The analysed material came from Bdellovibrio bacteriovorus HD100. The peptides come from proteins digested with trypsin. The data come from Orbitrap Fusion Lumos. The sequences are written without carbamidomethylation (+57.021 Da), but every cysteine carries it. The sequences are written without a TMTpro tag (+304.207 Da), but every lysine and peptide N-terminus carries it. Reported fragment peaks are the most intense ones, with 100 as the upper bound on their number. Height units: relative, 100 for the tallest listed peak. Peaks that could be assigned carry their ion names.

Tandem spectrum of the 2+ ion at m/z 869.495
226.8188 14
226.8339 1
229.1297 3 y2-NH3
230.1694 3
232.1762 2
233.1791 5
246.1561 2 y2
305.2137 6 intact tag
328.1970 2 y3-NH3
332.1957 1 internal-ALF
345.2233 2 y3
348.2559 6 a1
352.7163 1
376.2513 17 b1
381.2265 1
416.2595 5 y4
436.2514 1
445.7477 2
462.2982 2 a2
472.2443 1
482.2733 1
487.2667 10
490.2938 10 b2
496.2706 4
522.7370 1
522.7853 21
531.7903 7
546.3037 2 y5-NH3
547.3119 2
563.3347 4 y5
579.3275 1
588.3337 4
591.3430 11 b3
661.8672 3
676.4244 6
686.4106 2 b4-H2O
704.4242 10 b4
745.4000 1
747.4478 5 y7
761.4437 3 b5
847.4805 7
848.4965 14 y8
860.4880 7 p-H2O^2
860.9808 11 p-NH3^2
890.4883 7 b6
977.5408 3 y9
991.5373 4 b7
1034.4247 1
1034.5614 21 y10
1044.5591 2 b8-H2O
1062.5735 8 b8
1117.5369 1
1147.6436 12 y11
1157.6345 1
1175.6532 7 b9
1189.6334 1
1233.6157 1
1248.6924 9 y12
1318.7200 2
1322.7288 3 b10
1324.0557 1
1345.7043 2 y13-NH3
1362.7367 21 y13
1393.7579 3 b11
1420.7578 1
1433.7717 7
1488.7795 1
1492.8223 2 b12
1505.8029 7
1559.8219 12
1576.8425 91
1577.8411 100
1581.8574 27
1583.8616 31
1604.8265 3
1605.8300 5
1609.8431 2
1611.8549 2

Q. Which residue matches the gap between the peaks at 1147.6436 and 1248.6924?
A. The difference is 101.0488, which corresponds to threonine (T), residue mass 101.0477.

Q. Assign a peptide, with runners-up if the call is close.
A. ANTLGETALFAVAR
How sure: 99%

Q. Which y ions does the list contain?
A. y2, y3, y4, y5, y7, y8, y9, y10, y11, y12 and y13.

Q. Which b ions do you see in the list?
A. b1, b2, b3, b4, b5, b6, b7, b8, b9, b10, b11 and b12.

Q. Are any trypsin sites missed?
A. It has none.